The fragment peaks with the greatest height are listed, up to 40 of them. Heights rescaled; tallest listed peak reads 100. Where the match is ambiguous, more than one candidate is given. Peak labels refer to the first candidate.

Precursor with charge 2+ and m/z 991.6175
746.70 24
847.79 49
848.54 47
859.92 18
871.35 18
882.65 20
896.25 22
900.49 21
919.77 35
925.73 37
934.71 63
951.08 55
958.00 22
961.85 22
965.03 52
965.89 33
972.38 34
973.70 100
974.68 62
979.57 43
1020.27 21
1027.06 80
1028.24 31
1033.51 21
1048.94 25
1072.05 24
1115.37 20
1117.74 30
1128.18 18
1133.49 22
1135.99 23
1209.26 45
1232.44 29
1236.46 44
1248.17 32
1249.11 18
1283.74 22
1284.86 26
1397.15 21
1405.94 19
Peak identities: 934.71 (y8+); 847.79 (y7+); 1248.17 (y11+); 1048.94 (b11+); 746.70 (y6+); 1135.99 (b12+); 1249.11 (y11+ isotope)
Proposed peptide: VAIVPAALSLLSTPLLLYK, uncertain, 60%
Measured neutral mass: 1981.220 Da

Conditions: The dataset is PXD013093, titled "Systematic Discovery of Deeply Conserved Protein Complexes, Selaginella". Organism of origin: Selaginella moellendorffii. Conditions of this sample: run type: fraction series; material: green tissue; extract: native protein extract, size exclusion chromatography; fraction: SEC fraction 06. Digest: trypsin. Which instrument? Orbitrap Fusion Lumos. Fragment tolerance: 0.5 m/z.